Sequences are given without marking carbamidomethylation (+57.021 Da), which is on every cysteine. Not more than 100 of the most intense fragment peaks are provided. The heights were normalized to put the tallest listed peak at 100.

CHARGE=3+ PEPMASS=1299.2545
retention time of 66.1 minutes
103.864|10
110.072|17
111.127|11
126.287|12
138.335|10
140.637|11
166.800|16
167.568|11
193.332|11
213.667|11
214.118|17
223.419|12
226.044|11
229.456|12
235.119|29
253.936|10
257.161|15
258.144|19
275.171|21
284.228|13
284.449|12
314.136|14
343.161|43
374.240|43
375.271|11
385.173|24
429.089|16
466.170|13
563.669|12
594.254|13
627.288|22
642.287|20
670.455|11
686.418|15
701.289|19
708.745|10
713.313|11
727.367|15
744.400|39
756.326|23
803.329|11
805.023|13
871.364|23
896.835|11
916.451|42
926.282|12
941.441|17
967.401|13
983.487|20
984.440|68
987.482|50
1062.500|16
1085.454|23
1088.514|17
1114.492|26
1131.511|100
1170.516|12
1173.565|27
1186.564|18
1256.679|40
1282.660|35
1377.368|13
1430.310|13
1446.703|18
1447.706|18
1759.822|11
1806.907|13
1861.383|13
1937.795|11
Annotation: 1131.511 (b9) | 984.440 (b8) | 987.482 (y9) | 343.161 (b3) | 374.240 (y3) | 916.451 (y8) | 744.400 (y6) | 235.119 (int(PH)) | 1173.565 (y10) | 385.173 (int(PDTA)) | 756.326 (b6) | 871.364 (b7) | 627.288 (b5) | 275.171 (y2) | 258.144 (y2-NH3) | 110.072 (immonium H) | 214.118 (b2) | 727.367 (y6-NH3) | 257.161 (y2-H2O) | 314.136 (int(PDT))
Match: [Carbamyl]-AVEFHEDLFPDTAGCVPATDPHSWWAGDNQQVQK, fairly high, 90%
Mods: carbamylation on the N-terminus
Elemental formula: C172H243N47O56S
Mass error: +2.2 ppm
Backbone bonds with an ion: 13 of 33
Protein: Coronin-7 (CORO7, P57737)
Protein positions: 349-382
Organism: Homo sapiens
Neutral mass: 3894.742 Da
Order not shown by the fragments: A1-V2, F4-H5, P10-W24, G27-D28, N29-Q31, Q33-K34

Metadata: Sample species: Homo sapiens. The protease here was trypsin. Note that fragmentation was by HCD.